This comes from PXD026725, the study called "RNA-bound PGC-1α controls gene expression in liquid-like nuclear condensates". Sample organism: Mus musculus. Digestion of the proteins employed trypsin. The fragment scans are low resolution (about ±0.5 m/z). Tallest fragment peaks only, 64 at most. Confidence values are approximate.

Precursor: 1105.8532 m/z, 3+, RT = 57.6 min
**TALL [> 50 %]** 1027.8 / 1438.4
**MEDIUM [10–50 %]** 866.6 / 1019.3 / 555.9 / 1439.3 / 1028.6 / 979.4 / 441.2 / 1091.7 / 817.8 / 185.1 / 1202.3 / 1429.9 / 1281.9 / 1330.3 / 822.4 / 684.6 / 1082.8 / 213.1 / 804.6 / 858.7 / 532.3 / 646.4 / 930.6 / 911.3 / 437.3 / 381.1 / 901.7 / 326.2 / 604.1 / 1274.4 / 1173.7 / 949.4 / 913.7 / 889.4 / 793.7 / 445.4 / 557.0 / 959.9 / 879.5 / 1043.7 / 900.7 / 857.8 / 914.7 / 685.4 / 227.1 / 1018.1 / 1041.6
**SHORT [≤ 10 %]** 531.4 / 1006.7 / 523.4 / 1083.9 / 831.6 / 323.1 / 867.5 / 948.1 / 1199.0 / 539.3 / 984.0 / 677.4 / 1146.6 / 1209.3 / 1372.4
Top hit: DPLDPSEC(cam)GYQPPGAPPGLGSIPSPSC(cam)GPRPR [90%]
Elemental formula: C142H219N41O47S2
Explained intensity: 38%
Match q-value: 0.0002
Protein: Ribonuclease P protein subunit p25-like protein (Rpp25l, Q99JH1)
Position in protein: 124-155
Residues the ladder does not order: D1-P2, P5-E7, C8-Y10, G14-A15, P16-L19, G20-I22, P23-R32
Ion assignments: 555.9: y10++ | 684.6: y13++ | 866.6: y17++ | 930.6: y19++ | 979.4: y20++ | 1027.8: y21++ | 1091.7: y22++ | 1281.9: y25++ | 1438.4: y28++ | 213.1: b2 | 326.2: b3 | 441.2: b4 | 185.1: a2